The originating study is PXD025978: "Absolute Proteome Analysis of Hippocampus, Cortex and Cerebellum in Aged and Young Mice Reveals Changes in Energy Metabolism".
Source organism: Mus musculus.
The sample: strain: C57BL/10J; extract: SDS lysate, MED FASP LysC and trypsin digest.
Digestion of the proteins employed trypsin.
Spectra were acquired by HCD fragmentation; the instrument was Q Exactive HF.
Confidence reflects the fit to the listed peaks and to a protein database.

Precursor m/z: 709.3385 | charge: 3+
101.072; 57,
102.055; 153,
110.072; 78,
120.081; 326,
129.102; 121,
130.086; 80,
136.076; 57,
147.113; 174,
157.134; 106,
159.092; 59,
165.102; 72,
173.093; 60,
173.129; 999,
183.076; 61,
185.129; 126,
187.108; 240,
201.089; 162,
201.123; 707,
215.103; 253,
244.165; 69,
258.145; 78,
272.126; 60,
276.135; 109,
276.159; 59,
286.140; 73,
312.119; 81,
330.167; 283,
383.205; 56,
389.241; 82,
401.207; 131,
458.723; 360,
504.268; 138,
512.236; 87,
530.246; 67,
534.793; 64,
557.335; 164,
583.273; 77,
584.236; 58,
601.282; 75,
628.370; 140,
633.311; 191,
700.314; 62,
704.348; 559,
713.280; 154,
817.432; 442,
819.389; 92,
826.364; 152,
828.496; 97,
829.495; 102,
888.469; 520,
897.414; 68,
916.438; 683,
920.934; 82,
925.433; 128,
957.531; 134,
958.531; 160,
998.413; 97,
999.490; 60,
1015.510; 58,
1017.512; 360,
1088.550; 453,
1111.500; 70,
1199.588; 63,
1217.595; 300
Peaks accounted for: 102.055: imm. E, 129.102: y1-H2O, 130.086: y1-NH3, 147.113: y1, 187.108: a2, 215.103: b2, 244.165: y2, 258.145: a3, 286.140: b3, 458.723: y9^2, 584.236: internal PPMEE, 713.280: internal PPMEEE, 819.389: y8, 916.438: y9, 920.934: y17^2, 998.413: b9, 1015.510: y10, 1111.500: b10
Interpretation: DVAPPMEEEIVPGNDTTSPK 0.90
Mods: none; Chemical formula: C90H144N22O35S; Calculated monoisotopic mass: 2124.9885 Da; Share of listed intensity explained: 26%; Bonds covered: 8 of 19; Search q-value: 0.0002; Protein match: Microtubule-associated protein 4 (Map4, P27546); Position in protein: 328-347; Neutral mass: 2124.994 Da; Order not shown by the fragments: D1-V2, P4-E9, G13-S18
Likely interfering peptide: SLEAEALAEDIEK (2+), giving 201.123: b2, 330.167: b3, 389.241: y3, 504.268: y4, 530.246: b5, 601.282: b6, 633.311: y5, 704.348: y6, 817.432: y7, 888.469: y8, 1017.512: y9, 1088.550: y10, 1217.595: y11